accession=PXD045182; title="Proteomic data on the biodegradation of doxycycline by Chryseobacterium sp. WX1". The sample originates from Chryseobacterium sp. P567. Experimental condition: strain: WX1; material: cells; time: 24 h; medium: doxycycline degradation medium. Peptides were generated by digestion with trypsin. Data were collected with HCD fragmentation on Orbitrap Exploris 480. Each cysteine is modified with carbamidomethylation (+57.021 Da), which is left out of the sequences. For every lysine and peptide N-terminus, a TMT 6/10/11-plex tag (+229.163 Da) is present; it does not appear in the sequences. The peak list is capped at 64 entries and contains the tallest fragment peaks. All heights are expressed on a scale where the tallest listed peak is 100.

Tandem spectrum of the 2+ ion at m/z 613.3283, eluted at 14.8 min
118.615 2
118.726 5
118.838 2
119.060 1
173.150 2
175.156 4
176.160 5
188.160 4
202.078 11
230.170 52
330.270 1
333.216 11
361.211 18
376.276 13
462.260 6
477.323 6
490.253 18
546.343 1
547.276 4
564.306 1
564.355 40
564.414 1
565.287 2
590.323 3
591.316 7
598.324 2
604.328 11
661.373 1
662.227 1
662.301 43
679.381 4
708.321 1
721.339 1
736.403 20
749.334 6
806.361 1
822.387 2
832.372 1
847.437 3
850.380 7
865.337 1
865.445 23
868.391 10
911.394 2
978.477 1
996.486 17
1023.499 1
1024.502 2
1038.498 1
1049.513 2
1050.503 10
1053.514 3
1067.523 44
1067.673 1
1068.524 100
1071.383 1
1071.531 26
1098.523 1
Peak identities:
m/z 230.170: whole tag
m/z 333.216: a1
m/z 361.211: b1
m/z 376.276: y1
m/z 462.260: a2
m/z 477.323: y2
m/z 490.253: b2
m/z 546.343: y3-H2O
m/z 547.276: b3
m/z 564.355: y3
m/z 604.328: precursor-H2O²⁺
m/z 661.373: y4-H2O
m/z 662.301: b4
m/z 679.381: y4
m/z 721.339: a5
m/z 736.403: y5
m/z 749.334: b5
m/z 822.387: a6
m/z 832.372: b6-H2O
m/z 847.437: y6-H2O
m/z 850.380: b6
m/z 865.445: y6
Rank 1: MEGDSTK
Confidence: 99%
PTMs: only the fixed ones | Elemental formula: C45[13C]8H90N10[15N]2O18S | Intensity explained: 51% | Neutral mass: 1224.642 Da